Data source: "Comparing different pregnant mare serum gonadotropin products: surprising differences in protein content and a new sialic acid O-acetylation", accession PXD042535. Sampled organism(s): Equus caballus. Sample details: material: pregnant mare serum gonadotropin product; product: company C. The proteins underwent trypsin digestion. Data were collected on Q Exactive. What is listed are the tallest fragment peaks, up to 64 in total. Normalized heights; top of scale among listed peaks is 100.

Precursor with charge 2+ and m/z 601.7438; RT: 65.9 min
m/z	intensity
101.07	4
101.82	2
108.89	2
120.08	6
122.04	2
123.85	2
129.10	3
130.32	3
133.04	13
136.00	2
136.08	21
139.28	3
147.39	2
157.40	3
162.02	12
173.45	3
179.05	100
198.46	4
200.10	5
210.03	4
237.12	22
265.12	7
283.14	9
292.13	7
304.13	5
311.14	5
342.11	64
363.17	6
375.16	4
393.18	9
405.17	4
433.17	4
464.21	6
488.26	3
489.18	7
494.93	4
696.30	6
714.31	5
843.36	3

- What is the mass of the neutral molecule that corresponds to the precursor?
  It comes to 1201.473 Da, via (m/z − 1.00728) × 2.

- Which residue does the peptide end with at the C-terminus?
  C = cysteine.

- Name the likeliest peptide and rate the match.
  TYQASYFYC[Carbamidomethyl] (0.99)

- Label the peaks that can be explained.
  101.07 (Q immonium); 120.08 (F immonium); 133.04 (C(cam) immonium); 136.08 (Y immonium); 179.05 (y1); 200.10 (int(QA)); 237.12 (a2); 265.12 (b2); 283.14 (int(YF-CO)); 292.13 (int(YQ)); 311.14 (int(YF)); 342.11 (y2); 363.17 (int(YQA)); 375.16 (b3-H2O); 393.18 (b3); 464.21 (b4); 489.18 (y3); 696.30 (b6-H2O); 714.31 (b6); 843.36 (b7-H2O)